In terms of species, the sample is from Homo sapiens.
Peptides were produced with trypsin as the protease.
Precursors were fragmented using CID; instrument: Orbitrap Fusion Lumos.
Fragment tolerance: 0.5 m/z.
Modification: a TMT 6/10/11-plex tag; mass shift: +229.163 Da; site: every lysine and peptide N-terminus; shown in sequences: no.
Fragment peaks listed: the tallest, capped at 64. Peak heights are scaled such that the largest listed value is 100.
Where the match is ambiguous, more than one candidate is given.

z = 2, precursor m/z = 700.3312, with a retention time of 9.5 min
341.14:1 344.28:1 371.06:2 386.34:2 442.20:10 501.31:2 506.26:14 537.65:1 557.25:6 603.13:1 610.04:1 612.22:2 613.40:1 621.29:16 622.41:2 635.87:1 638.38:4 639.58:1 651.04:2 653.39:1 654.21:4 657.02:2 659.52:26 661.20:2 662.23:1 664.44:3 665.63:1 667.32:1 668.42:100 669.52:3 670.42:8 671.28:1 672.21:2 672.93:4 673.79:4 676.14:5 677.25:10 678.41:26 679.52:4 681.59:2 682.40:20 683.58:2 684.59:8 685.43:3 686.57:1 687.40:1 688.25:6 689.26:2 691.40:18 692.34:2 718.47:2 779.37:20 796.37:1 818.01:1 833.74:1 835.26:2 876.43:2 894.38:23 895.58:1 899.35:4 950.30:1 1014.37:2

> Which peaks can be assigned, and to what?
* 506.26 = y4
* 621.29 = y5 +D
* 899.35 = y7 +YD
* 1014.37 = y8 +D
* 386.34 = b1 +R
* 664.44 = b3 +DY
* 779.37 = b4 +D
* 894.38 = b5 +D
* 691.40 = prec-H2O(2+)
* 622.41 = y5+i
* 665.63 = b3+i
* 895.58 = b5+i

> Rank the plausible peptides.
RDYDDM[Oxidation]SPR (near certain, 99%)

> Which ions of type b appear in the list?
b1, b3, b4 and b5.

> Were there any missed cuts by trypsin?
Yes, 1; the enzyme did not cut after R1.